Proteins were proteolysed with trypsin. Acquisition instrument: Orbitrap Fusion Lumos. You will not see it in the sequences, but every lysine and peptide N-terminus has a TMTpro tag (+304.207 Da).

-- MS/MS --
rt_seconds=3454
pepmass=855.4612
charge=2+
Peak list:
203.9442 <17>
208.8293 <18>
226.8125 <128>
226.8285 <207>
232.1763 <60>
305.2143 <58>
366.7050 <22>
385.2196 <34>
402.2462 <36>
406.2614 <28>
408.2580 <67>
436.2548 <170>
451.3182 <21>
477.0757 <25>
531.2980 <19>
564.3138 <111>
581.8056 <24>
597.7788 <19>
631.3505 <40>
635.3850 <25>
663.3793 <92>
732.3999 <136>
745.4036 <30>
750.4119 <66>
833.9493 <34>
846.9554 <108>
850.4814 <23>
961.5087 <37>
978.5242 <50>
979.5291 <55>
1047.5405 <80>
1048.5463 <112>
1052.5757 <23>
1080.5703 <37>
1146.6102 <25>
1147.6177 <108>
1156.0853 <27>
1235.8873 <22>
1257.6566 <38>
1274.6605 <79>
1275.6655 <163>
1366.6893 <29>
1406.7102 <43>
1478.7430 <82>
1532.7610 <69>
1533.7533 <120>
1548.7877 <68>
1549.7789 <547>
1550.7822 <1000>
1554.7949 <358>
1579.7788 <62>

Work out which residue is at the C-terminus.
R, arginine.

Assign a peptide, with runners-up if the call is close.
MQVSVETTQGLGR
Confidence in the match: 99%

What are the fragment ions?
y4	402.2462
y6	631.3505
y7	732.3999
y7(2+)	366.7050
y10	1047.5405
y11	1146.6102
y12	1274.6605
b1	436.2548
b2	564.3138
b3	663.3793
b4	750.4119
b6	978.5242
y4-NH3	385.2196
a1	408.2580
a3	635.3850
p-NH3(2+)	846.9554
cleaved tag	305.2143
b6 M+1	979.5291

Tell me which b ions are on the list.
b1, b2, b3, b4 and b6.

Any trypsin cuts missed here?
None present.